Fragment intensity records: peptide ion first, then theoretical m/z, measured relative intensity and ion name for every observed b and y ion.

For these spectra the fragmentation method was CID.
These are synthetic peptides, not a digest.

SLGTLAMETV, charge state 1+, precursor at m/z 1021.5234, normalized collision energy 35
472.277   4 [b5]
479.217   3 [y4]
543.314   16 [b6]
550.254   11 [y5]
663.338   21 [y6]
674.354   29 [b7]
764.386   1 [y7]
803.397   74 [b8]
821.407   14 [y8]
904.444   100 [b9]
934.491   1 [y9]

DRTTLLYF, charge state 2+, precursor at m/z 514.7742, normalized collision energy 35
166.086   30 [y1]
272.135   2 [b2]
329.150   73 [y2]
350.703   2 [b6^2]
432.235   53 [b7^2]
442.234   13 [y3]
474.231   3 [b4]
555.318   2 [y4]
587.315   22 [b5]
700.399   92 [b6]
757.413   2 [y6]
863.462   100 [b7]

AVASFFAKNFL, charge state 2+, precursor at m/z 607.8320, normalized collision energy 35
242.150   5 [b3]
279.170   18 [y2]
329.182   7 [b4]
393.213   9 [y3]
443.745   7 [y7^2]
468.751   20 [b9^2]
476.250   30 [b5]
487.261   5 [y8^2]
521.308   36 [y4]
522.779   20 [y9^2]
542.285   100 [b10^2]
572.313   23 [y10^2]
592.345   43 [y5]
623.319   11 [b6]
694.356   18 [b7]
739.414   59 [y6]
822.451   23 [b8]
886.482   27 [y7]
936.494   68 [b9]
973.514   20 [y8]
1044.551   23 [y9]
1083.562   43 [b10]